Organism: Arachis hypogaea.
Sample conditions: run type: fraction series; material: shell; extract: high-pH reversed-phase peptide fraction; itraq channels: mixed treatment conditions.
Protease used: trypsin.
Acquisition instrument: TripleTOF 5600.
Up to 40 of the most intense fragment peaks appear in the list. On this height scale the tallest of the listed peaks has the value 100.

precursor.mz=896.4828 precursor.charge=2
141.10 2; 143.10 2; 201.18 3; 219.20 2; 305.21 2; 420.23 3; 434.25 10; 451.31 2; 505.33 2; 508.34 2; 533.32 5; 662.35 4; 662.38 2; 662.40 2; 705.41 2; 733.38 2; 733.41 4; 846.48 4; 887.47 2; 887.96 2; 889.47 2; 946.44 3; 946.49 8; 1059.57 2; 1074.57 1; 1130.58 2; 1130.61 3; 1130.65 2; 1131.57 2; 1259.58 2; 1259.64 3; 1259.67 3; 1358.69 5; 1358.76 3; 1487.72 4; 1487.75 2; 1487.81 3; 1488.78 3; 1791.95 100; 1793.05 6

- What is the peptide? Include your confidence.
  1. [iTRAQ8plex]-EVEAIGGNVQASASR (secure)

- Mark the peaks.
  - 305.21: cleaved tag
- 420.23: y4
- 434.25: b1
- 505.33: a2
- 533.32: b2
- 662.38: b3
- 705.41: a4
- 733.41: b4
- 846.48: b5
- 887.47: parent-H2O 2+
- 887.96: parent-NH3 2+
- 1059.57: y11
- 1074.57: b8
- 1130.58: y12
- 1259.64: y13
- 1358.69: y14

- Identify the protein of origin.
  Complex III subunit II (Ahy_A03g014535, A0A445DY18), residues 144 to 158.